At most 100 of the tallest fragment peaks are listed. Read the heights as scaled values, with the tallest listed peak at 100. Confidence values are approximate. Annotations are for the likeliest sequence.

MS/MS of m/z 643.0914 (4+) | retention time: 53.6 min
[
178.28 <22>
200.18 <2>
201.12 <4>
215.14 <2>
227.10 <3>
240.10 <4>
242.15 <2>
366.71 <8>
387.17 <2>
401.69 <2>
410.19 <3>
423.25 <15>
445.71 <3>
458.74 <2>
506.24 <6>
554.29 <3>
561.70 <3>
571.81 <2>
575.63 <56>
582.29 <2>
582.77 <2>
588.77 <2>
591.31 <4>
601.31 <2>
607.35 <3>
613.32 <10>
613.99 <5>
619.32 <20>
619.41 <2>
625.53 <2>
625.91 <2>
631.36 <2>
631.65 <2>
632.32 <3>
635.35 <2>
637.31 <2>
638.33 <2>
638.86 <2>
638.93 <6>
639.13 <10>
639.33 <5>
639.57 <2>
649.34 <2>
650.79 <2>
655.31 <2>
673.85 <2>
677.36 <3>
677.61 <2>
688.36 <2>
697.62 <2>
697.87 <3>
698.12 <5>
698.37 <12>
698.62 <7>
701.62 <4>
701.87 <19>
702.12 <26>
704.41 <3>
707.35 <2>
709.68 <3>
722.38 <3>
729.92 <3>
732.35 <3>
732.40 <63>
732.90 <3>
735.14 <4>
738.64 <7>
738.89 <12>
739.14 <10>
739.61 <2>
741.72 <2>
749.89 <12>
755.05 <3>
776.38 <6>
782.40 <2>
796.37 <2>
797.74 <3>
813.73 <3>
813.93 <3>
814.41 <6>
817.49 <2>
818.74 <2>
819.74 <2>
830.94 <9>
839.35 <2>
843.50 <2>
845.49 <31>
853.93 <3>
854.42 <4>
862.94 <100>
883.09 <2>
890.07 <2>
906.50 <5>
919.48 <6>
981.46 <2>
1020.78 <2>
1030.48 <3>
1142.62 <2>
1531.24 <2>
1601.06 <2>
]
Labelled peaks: y5 607.35 | y6 722.38 | y8 906.50 | y10 1142.62 | y10 2+ 571.81 | y14 2+ 749.89 | y15 2+ 814.41 | y16 2+ 862.94 | y16 3+ 575.63 | y17 2+ 919.48 | y17 3+ 613.32 | b4 506.24 | b5 619.32 | b6 732.40 | b6 2+ 366.71 | b7 845.49 | b7 2+ 423.25 | b20 3+ 741.72 | y16-CH4SO 2+ 830.94 | y16-H2O 2+ 853.93 | y16-NH3 2+ 854.42 | b5-H2O 601.31 | a6 704.41 | a7 817.49 | VT internal 201.12 | PE internal 227.10
Suggested sequence: RYADIIIPEGGQNHVAIDLM[Oxidation]VTK - 99%
Chemical formula: C113H185N31O35S
Error: -0.2 ppm
Share of listed intensity explained: 56%
Bonds covered: 11 of 22
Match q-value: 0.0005
Protein: Uridine kinase (udk, O32033)
Species: Bacillus subtilis
Neutral mass: 2568.336 Da
Residues the ladder does not order: R1-D4, G10-N13, H14-V15, A16-I17, L19-M20, V21-K23

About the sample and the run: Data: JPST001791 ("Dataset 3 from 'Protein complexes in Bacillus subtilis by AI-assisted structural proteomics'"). Sample from Bacillus subtilis subsp. subtilis str. 168. Recorded for this sample: strain: 168; material: cells, soluble proteome; treatment: in-cell crosslinking with DSSO; extract: crosslinked peptides enriched by cation exchange and size exclusion chromatography. Proteins were digested with trypsin. Measurements were performed with Orbitrap Fusion Lumos as the instrument.